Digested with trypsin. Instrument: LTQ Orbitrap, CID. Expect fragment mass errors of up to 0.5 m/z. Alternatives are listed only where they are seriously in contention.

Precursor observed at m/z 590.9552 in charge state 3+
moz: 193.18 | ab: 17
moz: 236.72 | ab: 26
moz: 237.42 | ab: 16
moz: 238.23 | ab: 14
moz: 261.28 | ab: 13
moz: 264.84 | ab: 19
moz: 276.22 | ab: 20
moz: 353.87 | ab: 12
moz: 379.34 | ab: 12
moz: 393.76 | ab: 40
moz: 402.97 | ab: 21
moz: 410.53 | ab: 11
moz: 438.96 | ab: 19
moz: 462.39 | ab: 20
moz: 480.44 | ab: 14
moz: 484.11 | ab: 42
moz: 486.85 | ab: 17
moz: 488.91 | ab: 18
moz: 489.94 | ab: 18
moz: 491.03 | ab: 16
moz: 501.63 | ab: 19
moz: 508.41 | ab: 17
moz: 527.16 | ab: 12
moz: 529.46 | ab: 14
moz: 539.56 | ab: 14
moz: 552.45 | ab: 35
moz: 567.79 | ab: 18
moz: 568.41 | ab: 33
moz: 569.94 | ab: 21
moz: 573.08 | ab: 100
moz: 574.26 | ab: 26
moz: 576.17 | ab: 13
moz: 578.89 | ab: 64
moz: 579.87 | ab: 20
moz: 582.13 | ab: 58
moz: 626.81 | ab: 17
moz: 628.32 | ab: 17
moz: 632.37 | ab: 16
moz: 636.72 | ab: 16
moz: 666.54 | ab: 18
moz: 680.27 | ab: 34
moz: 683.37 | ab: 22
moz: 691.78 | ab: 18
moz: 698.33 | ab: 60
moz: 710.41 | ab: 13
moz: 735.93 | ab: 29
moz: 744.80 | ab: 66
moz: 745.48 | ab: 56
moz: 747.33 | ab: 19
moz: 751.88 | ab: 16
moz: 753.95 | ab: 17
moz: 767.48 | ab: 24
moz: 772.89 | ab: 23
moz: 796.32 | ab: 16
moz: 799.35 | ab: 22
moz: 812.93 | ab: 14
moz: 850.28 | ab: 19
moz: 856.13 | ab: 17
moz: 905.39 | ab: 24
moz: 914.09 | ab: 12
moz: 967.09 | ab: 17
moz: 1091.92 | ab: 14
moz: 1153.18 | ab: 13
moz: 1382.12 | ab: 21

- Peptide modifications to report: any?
  No, none to report.

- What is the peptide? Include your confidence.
  * TYESWQATWQTITR (confidence 0.99)

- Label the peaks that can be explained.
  {"y12-H2O++": 744.80, "b8++": 484.11, "b3": 393.76, "y9++": 552.45, "y11-H2O++": 680.27, "b9-H2O++": 568.41, "y7": 905.39, "b2": 264.84, "b11++": 691.78, "y8++": 488.91, "b8": 967.09, "y12++": 753.95, "b9": 1153.18}

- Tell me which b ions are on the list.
  b2, b3, b8, b9 and b11.